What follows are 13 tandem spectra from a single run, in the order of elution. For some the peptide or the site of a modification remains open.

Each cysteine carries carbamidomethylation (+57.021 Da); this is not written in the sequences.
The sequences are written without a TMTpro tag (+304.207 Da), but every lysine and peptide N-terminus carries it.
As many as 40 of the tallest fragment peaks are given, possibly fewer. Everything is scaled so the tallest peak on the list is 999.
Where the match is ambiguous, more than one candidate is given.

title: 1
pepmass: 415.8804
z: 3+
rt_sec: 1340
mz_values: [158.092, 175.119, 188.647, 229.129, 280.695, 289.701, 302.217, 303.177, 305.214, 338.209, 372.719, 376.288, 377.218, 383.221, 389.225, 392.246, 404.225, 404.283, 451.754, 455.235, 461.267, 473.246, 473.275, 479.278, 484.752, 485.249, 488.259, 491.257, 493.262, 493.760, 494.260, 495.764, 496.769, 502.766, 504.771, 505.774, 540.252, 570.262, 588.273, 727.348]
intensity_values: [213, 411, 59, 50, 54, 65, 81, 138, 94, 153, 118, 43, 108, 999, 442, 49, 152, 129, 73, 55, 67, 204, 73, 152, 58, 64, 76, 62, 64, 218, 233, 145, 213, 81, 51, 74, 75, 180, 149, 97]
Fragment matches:
| m/z | ion |
|---|---|
| 175.119 | y1 +R |
| 303.177 | y3 +GA |
| 404.225 | y4 +T |
| 404.283 | b1 +V |
| 280.695 | b2^2 +R |
| 338.209 | b3^2 +D |
| 158.092 | y1-NH3 |
| 229.129 | y2-NH3 |
| 473.246 | y5-H3PO4 |
| 588.273 | y6-H3PO4 |
| 372.719 | b4-H3PO4^2 |
| 451.754 | b6-H3PO4^2 |
| 376.288 | a1 |
| 383.221 | p-H3PO4^3 |
| 305.214 | whole tag |
Suggested sequence: VRDS(+79.97)TGAR (confidence 0.99)
Formula: C41[13C]7H86N15[15N]2O19P; Intensity explained: 51%; Measured neutral mass: 1244.619 Da

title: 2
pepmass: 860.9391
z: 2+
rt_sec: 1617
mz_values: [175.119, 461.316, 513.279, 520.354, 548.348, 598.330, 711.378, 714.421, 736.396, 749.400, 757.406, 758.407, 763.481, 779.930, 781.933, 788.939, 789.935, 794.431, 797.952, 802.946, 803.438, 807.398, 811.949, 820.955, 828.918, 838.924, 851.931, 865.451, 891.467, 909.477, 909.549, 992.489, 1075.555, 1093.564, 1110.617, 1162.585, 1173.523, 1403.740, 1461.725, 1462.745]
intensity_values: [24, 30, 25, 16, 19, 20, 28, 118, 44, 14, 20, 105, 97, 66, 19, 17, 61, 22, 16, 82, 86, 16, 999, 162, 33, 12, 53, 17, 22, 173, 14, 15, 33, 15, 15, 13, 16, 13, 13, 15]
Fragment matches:
| m/z | ion |
|---|---|
| 175.119 | y1 +R |
| 513.279 | y5 |
| 711.378 | y7 +PT |
| 909.477 | y9 +PT |
| 1173.523 | y11 +PS(+79.97) |
| 461.316 | b1 +R |
| 548.348 | b2 +S |
| 891.467 | y9-H2O |
| 1075.555 | y11-H3PO4 |
| 1162.585 | y12-H3PO4 |
| 714.421 | b4-H3PO4 |
| 992.489 | b6-H2O |
| 1110.617 | b8-H3PO4 |
| 520.354 | a2 |
| 811.949 | p-H3PO4^2 |
| 851.931 | p-H2O^2 |
Suggested sequence: RSPS(+79.97)PTPTPGPSR (confidence 0.95)
Formula: C64[13C]7H119N20[15N]2O25P; Intensity explained: 62%; Measured neutral mass: 1719.864 Da

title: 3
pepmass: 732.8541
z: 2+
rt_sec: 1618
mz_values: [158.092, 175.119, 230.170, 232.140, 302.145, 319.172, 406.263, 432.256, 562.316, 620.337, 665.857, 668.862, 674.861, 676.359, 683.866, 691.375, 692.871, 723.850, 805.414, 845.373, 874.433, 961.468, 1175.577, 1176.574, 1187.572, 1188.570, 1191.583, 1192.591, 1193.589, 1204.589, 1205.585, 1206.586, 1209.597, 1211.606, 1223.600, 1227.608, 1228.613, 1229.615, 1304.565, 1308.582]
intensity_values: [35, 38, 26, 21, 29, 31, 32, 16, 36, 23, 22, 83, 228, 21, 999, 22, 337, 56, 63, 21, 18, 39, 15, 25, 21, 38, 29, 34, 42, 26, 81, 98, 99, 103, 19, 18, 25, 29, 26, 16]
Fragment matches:
| m/z | ion |
|---|---|
| 175.119 | y1 +R |
| 232.140 | y2 +G |
| 319.172 | y3 +S |
| 432.256 | y4 +I |
| 620.337 | y6 +ST |
| 691.375 | y7 +A |
| 805.414 | y8 +N |
| 406.263 | b1 +T |
| 845.373 | b5 |
| 158.092 | y1-NH3 |
| 302.145 | y3-NH3 |
| 874.433 | y9-H3PO4 |
| 961.468 | y10-H3PO4 |
| 562.316 | b3-H3PO4 |
| 676.359 | b4-H3PO4 |
| 683.866 | p-H3PO4^2 |
| 723.850 | p-H2O^2 |
Suggested sequence: TSS(+79.97)NASTISGR (confidence 0.75); else TS(+79.97)SNASTISGR (confidence 0.25)
Too few site-determining ions to place the modification firmly.
Measured neutral mass: 1463.694 Da

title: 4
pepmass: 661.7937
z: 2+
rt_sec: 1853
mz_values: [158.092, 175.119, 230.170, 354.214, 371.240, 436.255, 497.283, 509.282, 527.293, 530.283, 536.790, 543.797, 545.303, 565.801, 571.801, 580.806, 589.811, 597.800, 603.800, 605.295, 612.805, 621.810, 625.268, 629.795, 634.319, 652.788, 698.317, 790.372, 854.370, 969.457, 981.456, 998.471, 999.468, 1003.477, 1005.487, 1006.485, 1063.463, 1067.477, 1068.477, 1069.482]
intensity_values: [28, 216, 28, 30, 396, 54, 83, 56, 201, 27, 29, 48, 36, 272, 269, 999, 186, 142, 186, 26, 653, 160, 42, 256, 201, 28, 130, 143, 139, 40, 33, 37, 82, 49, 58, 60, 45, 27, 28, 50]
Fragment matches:
| m/z | ion |
|---|---|
| 175.119 | y1 +R |
| 371.240 | y3 +PV |
| 625.268 | y5 +SS(+79.97) |
| 436.255 | b1 +M |
| 698.317 | b3 +M(+15.99)D |
| 158.092 | y1-NH3 |
| 354.214 | y3-NH3 |
| 527.293 | y5-H3PO4 |
| 634.319 | b3-CH4SO |
| 854.370 | b5-H3PO4 |
| 612.805 | p-H3PO4^2 |
| 629.795 | p-CH4SO^2 |
| 652.788 | p-H2O^2 |
Suggested sequence: MM(+15.99)DSS(+79.97)PVR (confidence 0.90)
Formula: C44[13C]7H89N12[15N]2O20PS2; Intensity explained: 43%; Measured neutral mass: 1321.573 Da

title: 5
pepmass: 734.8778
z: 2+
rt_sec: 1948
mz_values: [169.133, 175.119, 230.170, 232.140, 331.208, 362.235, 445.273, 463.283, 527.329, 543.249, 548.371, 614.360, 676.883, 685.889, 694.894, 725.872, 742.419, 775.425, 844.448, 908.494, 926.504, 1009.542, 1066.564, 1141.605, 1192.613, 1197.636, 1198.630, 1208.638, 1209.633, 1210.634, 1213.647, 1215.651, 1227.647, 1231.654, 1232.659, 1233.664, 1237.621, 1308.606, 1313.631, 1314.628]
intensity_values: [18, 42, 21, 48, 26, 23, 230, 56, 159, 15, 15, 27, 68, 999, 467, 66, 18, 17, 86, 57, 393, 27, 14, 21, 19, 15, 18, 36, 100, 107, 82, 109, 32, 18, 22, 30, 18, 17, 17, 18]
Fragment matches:
| m/z | ion |
|---|---|
| 175.119 | y1 +R |
| 232.140 | y2 +G |
| 331.208 | y3 +V |
| 527.329 | y5 +PV |
| 614.360 | y6 +S |
| 742.419 | y7 +Q |
| 926.504 | y9 +PS |
| 362.235 | b1 +G |
| 543.249 | b2 +T(+79.97) |
| 1237.621 | b9 |
| 908.494 | y9-H2O |
| 1009.542 | y10-H3PO4 |
| 445.273 | b2-H3PO4 |
| 844.448 | b6-H3PO4 |
| 685.889 | p-H3PO4^2 |
| 725.872 | p-H2O^2 |
Suggested sequence: GT(+79.97)PSQSPVVGR (confidence 0.98)
Formula: C53[13C]7H103N16[15N]2O22P; Intensity explained: 63%; Measured neutral mass: 1467.741 Da

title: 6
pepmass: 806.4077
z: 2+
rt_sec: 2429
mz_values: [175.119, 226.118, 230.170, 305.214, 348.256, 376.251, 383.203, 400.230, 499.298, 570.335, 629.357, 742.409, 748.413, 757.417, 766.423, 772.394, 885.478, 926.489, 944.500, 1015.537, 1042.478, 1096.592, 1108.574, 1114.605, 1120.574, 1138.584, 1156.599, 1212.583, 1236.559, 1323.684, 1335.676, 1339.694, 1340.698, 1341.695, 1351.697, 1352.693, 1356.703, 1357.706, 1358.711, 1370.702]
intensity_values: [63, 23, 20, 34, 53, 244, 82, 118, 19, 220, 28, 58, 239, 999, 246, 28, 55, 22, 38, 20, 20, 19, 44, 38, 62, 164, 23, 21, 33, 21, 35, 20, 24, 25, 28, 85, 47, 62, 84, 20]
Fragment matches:
| m/z | ion |
|---|---|
| 175.119 | y1 +R |
| 400.230 | y3 +PQ |
| 499.298 | y4 +V |
| 570.335 | y5 +A |
| 772.394 | y7 +SD |
| 885.478 | y8 +L |
| 1236.559 | y11 +PSS(+79.97) |
| 376.251 | b1 +A |
| 1042.478 | b7 |
| 1212.583 | b9 +AV |
| 383.203 | y3-NH3 |
| 1138.584 | y11-H3PO4 |
| 629.357 | b4-H3PO4 |
| 944.500 | b7-H3PO4 |
| 1015.537 | b8-H3PO4 |
| 1114.605 | b9-H3PO4 |
| 348.256 | a1 |
| 757.417 | p-H3PO4^2 |
| 226.118 | int PQ |
| 305.214 | whole tag |
Suggested sequence: APSS(+79.97)LSDAVPQR (confidence 0.65); else APS(+79.97)SLSDAVPQR (confidence 0.35)
Too few site-determining ions to place the modification firmly.
Measured neutral mass: 1610.801 Da

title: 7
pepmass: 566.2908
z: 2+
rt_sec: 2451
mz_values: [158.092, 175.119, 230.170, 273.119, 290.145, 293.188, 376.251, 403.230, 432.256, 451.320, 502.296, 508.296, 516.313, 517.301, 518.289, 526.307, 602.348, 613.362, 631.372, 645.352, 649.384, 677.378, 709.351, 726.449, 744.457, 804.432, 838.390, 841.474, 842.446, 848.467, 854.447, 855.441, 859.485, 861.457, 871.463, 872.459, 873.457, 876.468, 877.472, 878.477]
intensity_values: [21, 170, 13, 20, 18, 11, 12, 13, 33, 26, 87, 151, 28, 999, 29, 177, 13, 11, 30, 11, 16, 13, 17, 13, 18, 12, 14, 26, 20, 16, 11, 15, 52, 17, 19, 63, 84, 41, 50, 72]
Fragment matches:
| m/z | ion |
|---|---|
| 175.119 | y1 +R |
| 290.145 | y2 +D |
| 403.230 | y3 +L |
| 516.313 | y4 +L |
| 158.092 | y1-NH3 |
| 273.119 | y2-NH3 |
| 518.289 | b3-H3PO4 |
| 631.372 | b4-H3PO4 |
| 744.457 | b5-H3PO4 |
| 859.485 | b6-H3PO4 |
| 517.301 | p-H3PO4^2 |
Suggested sequence: GSS(+79.97)LLDR (confidence 0.40); else GS(+79.97)SLLDR (confidence 0.30); else GS(+79.97)SILDR (confidence 0.30)
Measured neutral mass: 1130.567 Da

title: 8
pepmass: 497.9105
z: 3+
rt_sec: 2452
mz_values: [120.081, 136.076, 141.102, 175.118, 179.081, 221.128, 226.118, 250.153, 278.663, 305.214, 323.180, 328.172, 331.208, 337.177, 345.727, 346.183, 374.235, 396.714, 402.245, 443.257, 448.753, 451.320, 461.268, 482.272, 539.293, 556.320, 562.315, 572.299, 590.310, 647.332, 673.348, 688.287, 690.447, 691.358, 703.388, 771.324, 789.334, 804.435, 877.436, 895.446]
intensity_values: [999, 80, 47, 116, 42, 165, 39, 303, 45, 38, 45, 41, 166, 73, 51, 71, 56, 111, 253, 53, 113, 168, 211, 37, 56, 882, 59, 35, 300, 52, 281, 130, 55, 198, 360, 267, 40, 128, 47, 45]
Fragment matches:
| m/z | ion |
|---|---|
| 175.118 | y1 +R |
| 331.208 | y3 +GV |
| 402.245 | y4 +A |
| 250.153 | y5^2 +P |
| 556.320 | y6 +G |
| 278.663 | y6^2 |
| 703.388 | y7 +F |
| 804.435 | y8 +T |
| 688.287 | b3 +S(+79.97)SE |
| 789.334 | b4 +T |
| 482.272 | y5-NH3 |
| 539.293 | y6-NH3 |
| 461.268 | b2-H3PO4 |
| 590.310 | b3-H3PO4 |
| 691.358 | b4-H3PO4 |
| 771.324 | b4-H2O |
| 895.446 | b6-H3PO4 |
| 226.118 | int GPA |
| 120.081 | imm. F |
| 305.214 | whole tag |
Suggested sequence: S(+79.97)SETFGPAGVR (confidence 0.75); else SS(+79.97)ETFGPAGVR (confidence 0.25)
Too few site-determining ions to place the modification firmly.
Measured neutral mass: 1490.710 Da

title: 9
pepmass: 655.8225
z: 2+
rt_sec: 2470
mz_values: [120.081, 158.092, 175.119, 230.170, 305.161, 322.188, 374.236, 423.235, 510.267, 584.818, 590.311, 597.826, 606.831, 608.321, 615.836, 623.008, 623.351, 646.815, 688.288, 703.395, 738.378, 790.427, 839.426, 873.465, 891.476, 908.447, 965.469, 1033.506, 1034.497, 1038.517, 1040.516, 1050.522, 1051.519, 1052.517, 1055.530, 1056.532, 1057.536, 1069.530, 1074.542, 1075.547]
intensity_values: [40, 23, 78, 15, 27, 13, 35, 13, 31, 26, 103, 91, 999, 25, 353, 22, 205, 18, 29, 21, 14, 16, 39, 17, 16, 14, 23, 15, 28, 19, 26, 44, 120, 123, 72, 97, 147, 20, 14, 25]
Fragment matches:
| m/z | ion |
|---|---|
| 175.119 | y1 +R |
| 322.188 | y2 +F |
| 423.235 | y3 +T |
| 510.267 | y4 +S |
| 623.351 | y5 +I |
| 738.378 | y6 +D |
| 839.426 | y7 +T |
| 688.288 | b3 +S(+79.97)TD |
| 158.092 | y1-NH3 |
| 305.161 | y2-NH3 |
| 590.311 | b3-H3PO4 |
| 703.395 | b4-H3PO4 |
| 790.427 | b5-H3PO4 |
| 891.476 | b6-H3PO4 |
| 606.831 | p-H3PO4^2 |
| 646.815 | p-H2O^2 |
| 120.081 | imm. F |
Suggested sequence: S(+79.97)TDISTFR (confidence 0.98)
Formula: C47[13C]7H89N12[15N]2O21P; Intensity explained: 55%; Measured neutral mass: 1309.630 Da

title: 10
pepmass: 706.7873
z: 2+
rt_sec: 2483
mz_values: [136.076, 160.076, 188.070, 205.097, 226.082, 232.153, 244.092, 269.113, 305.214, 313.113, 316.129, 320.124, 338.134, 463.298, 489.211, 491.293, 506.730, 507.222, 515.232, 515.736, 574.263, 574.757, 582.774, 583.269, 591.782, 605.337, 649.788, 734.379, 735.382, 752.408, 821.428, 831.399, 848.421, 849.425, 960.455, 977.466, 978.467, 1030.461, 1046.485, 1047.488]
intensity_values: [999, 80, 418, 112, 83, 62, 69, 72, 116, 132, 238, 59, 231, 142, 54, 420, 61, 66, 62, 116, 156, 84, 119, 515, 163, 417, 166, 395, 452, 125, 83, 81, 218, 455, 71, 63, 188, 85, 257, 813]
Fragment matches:
| m/z | ion |
|---|---|
| 269.113 | y2 +YS |
| 491.293 | b1 +W |
| 605.337 | b2 +N |
| 734.379 | b3 +E |
| 848.421 | b4 +N |
| 977.466 | b5 +E |
| 338.134 | y3-H3PO4 |
| 831.399 | b4-NH3 |
| 1046.485 | b6-H3PO4 |
| 463.298 | a1 |
| 136.076 | imm. Y |
| 305.214 | whole tag |
Suggested sequence: WNENES(+79.97)YS (confidence 0.95)
Formula: C52[13C]7H83N12[15N]2O24P; Intensity explained: 40%; Measured neutral mass: 1411.560 Da

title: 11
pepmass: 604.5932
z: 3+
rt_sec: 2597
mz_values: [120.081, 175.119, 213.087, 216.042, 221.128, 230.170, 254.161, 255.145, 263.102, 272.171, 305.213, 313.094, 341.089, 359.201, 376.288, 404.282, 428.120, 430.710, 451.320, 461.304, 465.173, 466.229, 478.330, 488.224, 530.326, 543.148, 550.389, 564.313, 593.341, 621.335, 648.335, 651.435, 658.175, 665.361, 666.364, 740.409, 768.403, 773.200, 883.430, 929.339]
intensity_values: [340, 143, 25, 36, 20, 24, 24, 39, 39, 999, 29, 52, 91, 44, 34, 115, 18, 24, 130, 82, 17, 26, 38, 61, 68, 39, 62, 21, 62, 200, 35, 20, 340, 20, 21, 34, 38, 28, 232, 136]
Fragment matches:
| m/z | ion |
|---|---|
| 175.119 | y1 +R |
| 272.171 | y2 +P |
| 929.339 | y7 |
| 465.173 | y7^2 |
| 404.282 | b1 +V |
| 461.304 | b2 +G |
| 621.335 | b3 +C |
| 768.403 | b4 +F |
| 883.430 | b5 +D |
| 254.161 | y2-H2O |
| 255.145 | y2-NH3 |
| 376.288 | a1 |
| 593.341 | a3 |
| 740.409 | a4 |
| 213.087 | int DP |
| 263.102 | int FD |
| 313.094 | int PY(+79.97)-CO |
| 341.089 | int PY(+79.97) |
| 428.120 | int PY(+79.97)S |
| 543.148 | int DPY(+79.97)S |
| 658.175 | int PY(+79.97)SDD |
| 120.081 | imm. F |
| 216.042 | imm. Y(ph) |
| 305.213 | whole tag |
Suggested sequence: VGCFDPY(+79.97)SDDPR (confidence 0.65); else VGCFDPYS(+79.97)DDPR (confidence 0.35)
Too few site-determining ions to place the modification firmly.
Measured neutral mass: 1810.758 Da

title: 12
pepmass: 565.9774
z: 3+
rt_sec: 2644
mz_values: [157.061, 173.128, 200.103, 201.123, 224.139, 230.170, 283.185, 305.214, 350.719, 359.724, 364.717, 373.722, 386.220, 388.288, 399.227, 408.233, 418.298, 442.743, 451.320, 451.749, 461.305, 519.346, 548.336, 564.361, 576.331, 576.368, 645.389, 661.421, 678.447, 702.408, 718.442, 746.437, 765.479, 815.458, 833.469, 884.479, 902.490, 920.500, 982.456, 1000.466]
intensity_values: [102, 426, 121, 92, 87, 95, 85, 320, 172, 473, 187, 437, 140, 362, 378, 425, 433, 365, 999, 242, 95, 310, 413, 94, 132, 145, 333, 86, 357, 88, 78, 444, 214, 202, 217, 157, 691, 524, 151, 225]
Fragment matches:
| m/z | ion |
|---|---|
| 451.320 | y1 +K |
| 283.185 | y2^2 +N |
| 678.447 | y3 +L |
| 765.479 | y4 +S |
| 418.298 | b1 +L |
| 519.346 | b2 +T |
| 576.368 | b3 +G |
| 548.336 | y2-NH3 |
| 661.421 | y3-NH3 |
| 645.389 | b4-H3PO4 |
| 746.437 | b5-H3PO4 |
| 833.469 | b6-H3PO4 |
| 920.500 | b7-H3PO4 |
| 1000.466 | b7-H2O |
| 173.128 | int SL-CO |
| 201.123 | int SL |
| 305.214 | whole tag |
Suggested sequence: LTGS(+79.97)TSSLNK (confidence 0.75); else LTGST(+79.97)SSLNK (confidence 0.20)
Too few site-determining ions to place the modification firmly.
Measured neutral mass: 1694.910 Da

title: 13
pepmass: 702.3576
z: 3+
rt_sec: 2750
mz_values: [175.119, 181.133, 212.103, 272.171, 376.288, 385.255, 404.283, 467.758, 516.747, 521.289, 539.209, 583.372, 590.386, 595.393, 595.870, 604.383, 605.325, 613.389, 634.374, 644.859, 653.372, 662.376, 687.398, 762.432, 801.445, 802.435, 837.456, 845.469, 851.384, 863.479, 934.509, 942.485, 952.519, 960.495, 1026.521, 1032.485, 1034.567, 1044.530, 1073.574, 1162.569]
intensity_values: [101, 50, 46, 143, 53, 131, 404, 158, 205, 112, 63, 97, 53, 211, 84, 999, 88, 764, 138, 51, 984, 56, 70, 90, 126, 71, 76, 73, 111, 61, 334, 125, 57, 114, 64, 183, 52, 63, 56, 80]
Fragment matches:
| m/z | ion |
|---|---|
| 175.119 | y1 +R |
| 385.255 | y3 +PL |
| 1032.485 | y9 |
| 516.747 | y9^2 |
| 404.283 | b1 +V |
| 687.398 | b4 +PGE |
| 960.495 | b7 +DGT |
| 1073.574 | b8 +L |
| 837.456 | y8-H3PO4 |
| 934.509 | y9-H3PO4 |
| 467.758 | y9-H3PO4^2 |
| 942.485 | b7-H2O |
| 376.288 | a1 |
Suggested sequence: VPGEDGTLPPTQGS(+79.97)PLR (confidence 0.90); else VPGEDGTLPPT(+79.97)QGSPLR (confidence 0.05)
Too few site-determining ions to place the modification firmly.
Formula: C82[13C]7H147N22[15N]2O32P; Intensity explained: 30%; Measured neutral mass: 2104.051 Da

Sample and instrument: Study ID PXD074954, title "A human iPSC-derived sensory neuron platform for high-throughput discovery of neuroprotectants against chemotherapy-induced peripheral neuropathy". Species sampled: Homo sapiens. Conditions of this sample: run type: fraction series; extract: Fe-NTA phosphopeptide enrichment; fraction: 21. The protein sample was treated with trypsin for digestion. Mass spectrometer: Orbitrap Ascend. Fragmentation method: HCD.